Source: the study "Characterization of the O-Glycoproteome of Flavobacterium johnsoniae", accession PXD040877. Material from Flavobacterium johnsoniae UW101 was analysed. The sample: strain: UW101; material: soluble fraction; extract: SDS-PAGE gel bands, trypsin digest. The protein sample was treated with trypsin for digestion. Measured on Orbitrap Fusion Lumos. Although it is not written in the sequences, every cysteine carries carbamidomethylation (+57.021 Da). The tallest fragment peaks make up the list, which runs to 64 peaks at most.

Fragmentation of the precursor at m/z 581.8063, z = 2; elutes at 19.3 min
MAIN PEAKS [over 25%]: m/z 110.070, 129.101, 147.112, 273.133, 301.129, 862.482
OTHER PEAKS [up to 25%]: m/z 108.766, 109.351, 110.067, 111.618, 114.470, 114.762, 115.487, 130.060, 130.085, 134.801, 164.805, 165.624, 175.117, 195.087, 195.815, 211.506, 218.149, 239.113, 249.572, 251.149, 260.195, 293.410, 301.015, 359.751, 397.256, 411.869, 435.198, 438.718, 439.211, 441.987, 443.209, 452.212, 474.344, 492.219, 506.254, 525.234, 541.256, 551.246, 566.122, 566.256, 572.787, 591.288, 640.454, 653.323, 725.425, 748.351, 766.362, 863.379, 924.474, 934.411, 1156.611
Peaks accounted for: 147.112 = y1; 260.195 = y2; 397.256 = y3; 725.425 = y6; 862.482 = y7; 301.129 = b2; 766.362 = b6; 452.212 = b7²⁺; 129.101 = y1-H2O; 130.085 = y1-NH3; 748.351 = b6-H2O; 443.209 = b7-H2O²⁺; 273.133 = a2; 239.113 = internal TH; 251.149 = internal HL; 110.070 = immonium H
Candidate: HYHNLTHLK [98%]
Modifications: none; Theoretical neutral mass: 1161.6043 Da; Error: -5.4 ppm; Share of listed intensity explained: 53%; Bonds covered: 5 of 8; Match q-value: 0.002; Protein: Metal-dependent HD superfamily phosphohydrolase (Fjoh_4748, A5FAM7); Position in protein: 38-46; Neutral mass: 1161.598 Da; Stretches of unproven order: H1-Y2, N4-T6